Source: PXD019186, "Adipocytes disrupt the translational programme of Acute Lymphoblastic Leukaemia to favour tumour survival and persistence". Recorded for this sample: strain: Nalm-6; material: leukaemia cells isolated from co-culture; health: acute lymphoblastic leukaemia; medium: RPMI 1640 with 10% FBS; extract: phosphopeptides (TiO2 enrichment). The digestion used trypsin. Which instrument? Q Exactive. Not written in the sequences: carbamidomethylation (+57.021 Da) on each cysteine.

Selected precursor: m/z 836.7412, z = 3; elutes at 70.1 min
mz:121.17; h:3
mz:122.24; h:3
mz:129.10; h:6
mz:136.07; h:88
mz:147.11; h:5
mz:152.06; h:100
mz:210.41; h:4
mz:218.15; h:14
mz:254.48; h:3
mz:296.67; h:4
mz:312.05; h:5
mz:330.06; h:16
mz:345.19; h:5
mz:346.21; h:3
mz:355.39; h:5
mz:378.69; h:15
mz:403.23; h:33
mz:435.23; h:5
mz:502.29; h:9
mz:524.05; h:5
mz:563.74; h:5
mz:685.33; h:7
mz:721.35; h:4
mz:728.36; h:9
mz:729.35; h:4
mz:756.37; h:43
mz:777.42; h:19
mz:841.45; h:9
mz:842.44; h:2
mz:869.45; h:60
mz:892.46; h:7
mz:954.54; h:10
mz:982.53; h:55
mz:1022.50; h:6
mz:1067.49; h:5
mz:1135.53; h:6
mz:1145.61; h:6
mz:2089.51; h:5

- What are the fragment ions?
  147.11 = y1 +K; 218.15 = y2 +A; 346.21 = y3 +Q; 403.23 = y4 +G; 502.29 = y5 +V; 777.42 = y7 +FQ; 892.46 = y8 +D; 1135.53 = y10 +NE; 345.19 = b3 +TSR; 685.33 = b6 +PEN; 756.37 = b7 +A; 378.69 = b7^2+; 869.45 = b8 +I; 435.23 = b8^2+; 982.53 = b9 +I; 1145.61 = b10 +Y; 129.10 = y1-H2O; 841.45 = a8; 954.54 = a9

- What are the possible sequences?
  * TSRPENAIIYNNNEDFQVGQAK (prob. 99%)

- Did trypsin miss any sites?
  It has none.

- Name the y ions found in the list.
  y1, y2, y3, y4, y5, y7, y8 and y10.

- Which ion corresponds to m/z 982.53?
  m/z 982.53 represents b9, namely the first 9 residues (TSRPENAII), charge 1+.